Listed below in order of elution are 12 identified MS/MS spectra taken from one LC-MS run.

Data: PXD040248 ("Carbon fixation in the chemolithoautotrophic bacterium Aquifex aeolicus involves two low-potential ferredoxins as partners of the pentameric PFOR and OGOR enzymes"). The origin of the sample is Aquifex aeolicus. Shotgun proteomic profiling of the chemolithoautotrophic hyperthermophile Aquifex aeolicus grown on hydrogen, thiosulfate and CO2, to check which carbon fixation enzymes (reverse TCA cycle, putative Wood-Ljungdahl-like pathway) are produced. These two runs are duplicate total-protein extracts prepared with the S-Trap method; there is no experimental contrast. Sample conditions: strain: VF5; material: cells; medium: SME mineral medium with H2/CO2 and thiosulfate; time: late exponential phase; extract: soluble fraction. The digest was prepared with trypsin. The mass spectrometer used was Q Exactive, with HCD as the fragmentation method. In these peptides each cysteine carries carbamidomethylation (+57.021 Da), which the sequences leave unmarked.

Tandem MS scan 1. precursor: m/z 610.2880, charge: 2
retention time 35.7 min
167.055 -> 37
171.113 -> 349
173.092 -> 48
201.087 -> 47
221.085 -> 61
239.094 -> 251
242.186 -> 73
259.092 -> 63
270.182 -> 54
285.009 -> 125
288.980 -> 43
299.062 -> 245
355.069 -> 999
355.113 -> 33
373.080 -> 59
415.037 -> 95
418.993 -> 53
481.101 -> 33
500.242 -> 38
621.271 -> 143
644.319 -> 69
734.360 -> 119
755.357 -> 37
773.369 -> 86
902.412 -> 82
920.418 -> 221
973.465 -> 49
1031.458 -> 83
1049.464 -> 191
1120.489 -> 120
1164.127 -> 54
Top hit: VAEGELKSEEE - 99%
Mass error: -0.1 ppm; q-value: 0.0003; Protein match: CRISPR type III-B/RAMP module-associated protein Cmr5 (aq_384, O66705); Observed mass: 1218.561 Da; Order taken from the database: G4-E5, K7-E11
Fragment ions:
b2	171.113
y8	920.418
y9	1049.464
y5	621.271
y10	1120.489
y6	734.360
y9-H2O	1031.458
y8-H2O	902.412
y2-H2O	259.092

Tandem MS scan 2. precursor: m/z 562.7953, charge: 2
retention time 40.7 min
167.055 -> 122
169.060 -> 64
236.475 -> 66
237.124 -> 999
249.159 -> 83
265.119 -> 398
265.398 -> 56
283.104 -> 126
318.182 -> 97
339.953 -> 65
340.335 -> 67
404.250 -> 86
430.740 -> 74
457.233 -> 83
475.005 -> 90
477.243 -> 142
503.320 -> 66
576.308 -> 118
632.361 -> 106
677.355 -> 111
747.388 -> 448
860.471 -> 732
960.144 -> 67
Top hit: TYIDEVKEK - 99%
Mass error: -0.1 ppm; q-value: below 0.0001; Protein match: Chorismate synthase (aroC, O66493); Observed mass: 1123.576 Da; Order taken from the database: T1-Y2, K7-K9
Fragment ions:
a2	237.124
y7	860.471
y6	747.388
b2	265.119
y5	632.361
y3	404.250
internal IDEV	457.233
y7(2+)	430.740
y4	503.320

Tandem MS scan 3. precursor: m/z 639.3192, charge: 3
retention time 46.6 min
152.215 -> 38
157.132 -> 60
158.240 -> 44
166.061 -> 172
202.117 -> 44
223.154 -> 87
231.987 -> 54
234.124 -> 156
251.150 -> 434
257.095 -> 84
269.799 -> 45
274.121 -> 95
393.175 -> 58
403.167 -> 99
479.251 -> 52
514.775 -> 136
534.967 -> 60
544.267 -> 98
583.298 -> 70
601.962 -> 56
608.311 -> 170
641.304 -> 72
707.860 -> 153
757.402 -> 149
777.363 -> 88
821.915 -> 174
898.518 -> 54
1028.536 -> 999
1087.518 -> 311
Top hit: LCEVAQKPNVHGYSASR - 90%
Mass error: -0.7 ppm; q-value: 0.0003; Protein match: Aminotransferase (aspC2, O67864); Observed mass: 1914.936 Da; Order taken from the database: L1-C2, A5-Q6, P8-V10, H11-R17
Fragment ions:
y10	1087.518
y15(2+)	821.915
y11(2+)	608.311
y13(2+)	707.860
y14(2+)	757.402
b3	403.167
y10(2+)	544.267
b2	274.121
y7	777.363

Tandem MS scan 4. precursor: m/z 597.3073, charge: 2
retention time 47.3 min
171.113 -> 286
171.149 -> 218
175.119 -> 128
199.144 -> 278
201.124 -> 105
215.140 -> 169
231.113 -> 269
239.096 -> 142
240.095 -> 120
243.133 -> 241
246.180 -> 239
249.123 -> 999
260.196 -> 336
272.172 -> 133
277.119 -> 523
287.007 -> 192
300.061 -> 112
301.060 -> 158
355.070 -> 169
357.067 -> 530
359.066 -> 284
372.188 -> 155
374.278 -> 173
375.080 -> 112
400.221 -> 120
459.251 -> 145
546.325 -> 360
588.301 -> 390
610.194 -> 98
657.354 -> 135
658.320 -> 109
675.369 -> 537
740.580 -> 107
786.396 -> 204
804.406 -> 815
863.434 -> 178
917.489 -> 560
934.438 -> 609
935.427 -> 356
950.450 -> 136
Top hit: EFLEEGDKVK - 99%
Mass error: +2.1 ppm; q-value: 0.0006; Protein match: Translation initiation factor IF-3 (infC, O67653); Observed mass: 1192.600 Da; Order taken from the database: E1-F2, G6-D7, V9-K10
Fragment ions:
a2	249.123
y7	804.406
y8	917.489
y6	675.369
b2	277.119
precursor-H2O(2+)	588.301
y5	546.325
internal LE	243.133
y2	246.180
y7-H2O	786.396
y3	374.278
internal LE-CO	215.140
b3-H2O	372.188
y8(2+)	459.251
y6-H2O	657.354
internal GDKV	400.221

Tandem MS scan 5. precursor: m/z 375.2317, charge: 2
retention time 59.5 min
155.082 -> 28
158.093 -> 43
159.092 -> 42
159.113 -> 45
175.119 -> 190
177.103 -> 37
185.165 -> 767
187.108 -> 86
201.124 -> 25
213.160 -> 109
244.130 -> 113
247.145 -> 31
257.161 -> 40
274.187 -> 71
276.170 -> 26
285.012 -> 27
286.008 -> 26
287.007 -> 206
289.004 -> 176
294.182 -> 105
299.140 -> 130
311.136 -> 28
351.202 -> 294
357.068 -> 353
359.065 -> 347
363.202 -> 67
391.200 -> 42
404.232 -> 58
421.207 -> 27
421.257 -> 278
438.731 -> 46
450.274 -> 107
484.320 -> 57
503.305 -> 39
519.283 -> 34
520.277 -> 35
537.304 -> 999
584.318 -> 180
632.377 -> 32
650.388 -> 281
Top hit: VISVGFK - 99%
Mass error: +0.7 ppm; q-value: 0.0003; Protein match: Glutamine--fructose-6-phosphate aminotransferase [isomerizing] (glmS, O66648); Observed mass: 748.449 Da; Order taken from the database: F6-K7
Fragment ions:
y5	537.304
a2	185.165
y3	351.202
y6	650.388
internal SVG	244.130
b2	213.160
y4	450.274
y2	294.182
internal SV	187.108
internal SV-CO	159.113
internal SVGF	391.200
y5-NH3	520.277
y6-H2O	632.377
y2-H2O	276.170
internal IS	201.124

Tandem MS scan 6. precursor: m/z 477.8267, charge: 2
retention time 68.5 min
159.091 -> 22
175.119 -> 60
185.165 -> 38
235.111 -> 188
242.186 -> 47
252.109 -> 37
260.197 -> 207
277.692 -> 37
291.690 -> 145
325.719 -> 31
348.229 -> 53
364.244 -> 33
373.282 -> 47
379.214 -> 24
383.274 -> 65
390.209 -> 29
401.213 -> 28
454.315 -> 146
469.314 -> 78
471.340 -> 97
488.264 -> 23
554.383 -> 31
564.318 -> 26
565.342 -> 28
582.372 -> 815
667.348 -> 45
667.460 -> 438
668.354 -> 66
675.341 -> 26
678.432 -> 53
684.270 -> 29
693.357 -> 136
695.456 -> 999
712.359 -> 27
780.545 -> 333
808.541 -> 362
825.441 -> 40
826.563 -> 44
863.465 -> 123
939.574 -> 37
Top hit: RLIAQLIK - 99%
Mass error: +0.3 ppm; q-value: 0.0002; Protein match: Phosphoenolpyruvate synthase (ppsA, O67899); Observed mass: 953.639 Da; Order taken from the database: R1-I3
Fragment ions:
b6	695.456
b5	582.372
a6	667.460
b7	808.541
a7	780.545
y2	260.197
b4	454.315
b5(2+)	291.690
precursor-NH3(2+)	469.314
b3	383.274
b6(2+)	348.229
b6-NH3	678.432
y3	373.282
y2-H2O	242.186
b5-NH3	565.342

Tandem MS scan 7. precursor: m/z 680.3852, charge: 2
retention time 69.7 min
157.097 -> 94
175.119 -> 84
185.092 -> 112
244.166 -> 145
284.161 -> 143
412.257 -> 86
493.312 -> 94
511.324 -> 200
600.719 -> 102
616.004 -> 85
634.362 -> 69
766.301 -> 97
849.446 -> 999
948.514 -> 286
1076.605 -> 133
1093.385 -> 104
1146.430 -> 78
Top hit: SPVKVPAEYTLR - 90%
Mass error: +0.0 ppm; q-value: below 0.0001; Protein match: DNA-directed RNA polymerase subunit beta (rpoB, O67762); Observed mass: 1358.756 Da; Order taken from the database: S1-P2, P6-L11
Fragment ions:
y7	849.446
y8	948.514
b5	511.324
b3	284.161
y9	1076.605
b2	185.092
b5-H2O	493.312
a2	157.097
b4	412.257
y1	175.119

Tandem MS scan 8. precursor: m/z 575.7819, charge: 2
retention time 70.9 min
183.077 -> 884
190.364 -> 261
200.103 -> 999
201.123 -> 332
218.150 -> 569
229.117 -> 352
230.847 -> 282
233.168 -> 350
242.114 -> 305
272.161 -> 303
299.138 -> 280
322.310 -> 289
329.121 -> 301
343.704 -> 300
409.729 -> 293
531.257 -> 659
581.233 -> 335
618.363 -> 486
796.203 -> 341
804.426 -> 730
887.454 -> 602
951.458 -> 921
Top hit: AQM[Oxidation]GEITWAK - 90%
Mass error: +0.3 ppm; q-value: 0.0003; Protein match: Succinate dehydrogenase flavoprotein subunit (frdA, O66855); Observed mass: 1149.549 Da; Order taken from the database: A1-Q2, G4-E5, I6-W8, A9-K10
Fragment ions:
b2	200.103
y8	951.458
b2-NH3	183.077
y7	804.426
y9-H2O(2+)	531.257
y2	218.150
y5	618.363
y2-NH3	201.123

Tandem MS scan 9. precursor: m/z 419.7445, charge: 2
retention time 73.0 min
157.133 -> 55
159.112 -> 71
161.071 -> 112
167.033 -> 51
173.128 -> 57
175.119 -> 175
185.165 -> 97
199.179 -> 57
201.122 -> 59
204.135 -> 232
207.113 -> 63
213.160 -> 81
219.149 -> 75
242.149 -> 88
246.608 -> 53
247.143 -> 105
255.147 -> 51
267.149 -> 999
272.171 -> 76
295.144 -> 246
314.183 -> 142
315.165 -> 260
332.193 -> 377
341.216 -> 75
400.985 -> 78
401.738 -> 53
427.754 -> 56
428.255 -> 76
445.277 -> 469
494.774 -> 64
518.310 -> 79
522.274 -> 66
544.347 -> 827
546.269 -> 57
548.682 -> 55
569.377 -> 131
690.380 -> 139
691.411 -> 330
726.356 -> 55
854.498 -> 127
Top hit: FFVIQGK - 99%
Mass error: -0.5 ppm; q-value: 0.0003; Protein match: Probable DNA double-strand break repair Rad50 ATPase (rad50, O67124); Observed mass: 837.474 Da; Order taken from the database: G6-K7
Fragment ions:
a2	267.149
y5	544.347
y4	445.277
y3	332.193
y6	691.411
y3-NH3	315.165
b2	295.144
y2	204.135
y3-H2O	314.183
internal FV	247.143
internal VI-CO	185.165
internal IQ	242.149
internal VI	213.160
y4-NH3	428.255
internal FV-CO	219.149
internal VIQ	341.216

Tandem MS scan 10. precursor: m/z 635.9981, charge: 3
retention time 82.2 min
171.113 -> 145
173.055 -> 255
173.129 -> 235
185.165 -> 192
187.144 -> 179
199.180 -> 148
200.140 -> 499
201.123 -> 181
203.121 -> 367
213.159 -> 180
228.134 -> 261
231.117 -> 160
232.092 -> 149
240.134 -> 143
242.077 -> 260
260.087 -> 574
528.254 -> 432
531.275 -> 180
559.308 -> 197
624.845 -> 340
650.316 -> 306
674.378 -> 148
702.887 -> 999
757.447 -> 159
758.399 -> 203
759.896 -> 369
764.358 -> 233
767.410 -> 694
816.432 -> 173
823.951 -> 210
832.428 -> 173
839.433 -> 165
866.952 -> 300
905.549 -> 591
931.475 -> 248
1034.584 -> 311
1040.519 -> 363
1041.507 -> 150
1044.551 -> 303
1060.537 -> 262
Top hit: DGSLEGVDVEPYKEIKK - 99%
Mass error: -0.3 ppm; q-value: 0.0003; Protein match: 1-(5-phosphoribosyl)-5-[(5-phosphoribosylamino)methylideneamino] imidazole-4-carboxamide isomerase (hisA, O67328); Observed mass: 1904.972 Da; Order taken from the database: D1-G2, D8-V9, P11-K17
Fragment ions:
y12(2+)	702.887
y13(2+)	767.410
y7	905.549
b3	260.087
y10(2+)	624.845
y8	1034.584
b3-H2O	242.077
b2	173.055
internal SL-CO	173.129
y14(2+)	823.951
y13-H2O(2+)	758.399
internal SL	201.123
a3	232.092
y11(2+)	674.378

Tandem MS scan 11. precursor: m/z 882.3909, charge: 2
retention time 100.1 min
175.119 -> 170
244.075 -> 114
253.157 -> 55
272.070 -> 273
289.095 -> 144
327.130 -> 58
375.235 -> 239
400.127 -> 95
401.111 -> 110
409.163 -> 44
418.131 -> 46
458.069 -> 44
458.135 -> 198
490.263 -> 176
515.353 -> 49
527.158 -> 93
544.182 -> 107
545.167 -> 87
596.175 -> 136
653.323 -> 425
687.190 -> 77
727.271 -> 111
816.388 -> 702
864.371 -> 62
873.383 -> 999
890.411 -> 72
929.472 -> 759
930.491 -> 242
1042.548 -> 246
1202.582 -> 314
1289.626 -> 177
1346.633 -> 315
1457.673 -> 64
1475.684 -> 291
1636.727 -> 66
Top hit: QCEGSCILYYDTVR - 99%
Mass error: +1.0 ppm; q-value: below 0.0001; Protein match: Glutamate synthase small subunit gltD (gltD, O67845); Observed mass: 1762.767 Da; Order taken from the database: Q1-C2, T12-V13
Fragment ions:
precursor-H2O(2+)	873.383
y7	929.472
y6	816.388
y5	653.323
y11	1346.633
y9	1202.582
y12	1475.684
b2-NH3	272.070
y8	1042.548
y3	375.235
b4-NH3	458.135
y10	1289.626
y4	490.263
y1	175.119
b2	289.095
b3-NH3	401.111
b5-H2O	544.182
b3-H2O	400.127
b5-NH3	545.167
y12-H2O	1457.673
b3	418.131

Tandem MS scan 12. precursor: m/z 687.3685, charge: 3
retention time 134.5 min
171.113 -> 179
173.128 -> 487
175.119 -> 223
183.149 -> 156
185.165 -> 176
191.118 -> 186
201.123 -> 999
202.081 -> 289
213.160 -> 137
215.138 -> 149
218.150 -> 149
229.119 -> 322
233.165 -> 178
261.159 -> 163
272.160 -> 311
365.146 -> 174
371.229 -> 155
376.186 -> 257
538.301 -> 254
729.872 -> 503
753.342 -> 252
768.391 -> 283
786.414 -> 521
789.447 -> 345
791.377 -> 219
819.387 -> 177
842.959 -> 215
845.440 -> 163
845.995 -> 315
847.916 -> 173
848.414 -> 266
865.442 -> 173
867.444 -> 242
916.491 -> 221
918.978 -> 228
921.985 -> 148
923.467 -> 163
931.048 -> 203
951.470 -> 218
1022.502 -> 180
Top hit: DIFLIGIDRDEEAIEIAK - 90%
Mass error: -0.0 ppm; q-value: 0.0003; Protein match: Ribosomal RNA small subunit methyltransferase H (rsmH, O67721); Observed mass: 2059.084 Da; Order taken from the database: D1-I2, G6-E15, A17-K18
Fragment ions:
a2	201.123
y14(2+)	786.414
y13(2+)	729.872
b2	229.119
b3	376.186
y16(2+)	916.491
y15(2+)	842.959
b15(2+)	865.442
y2	218.150
b16(2+)	921.985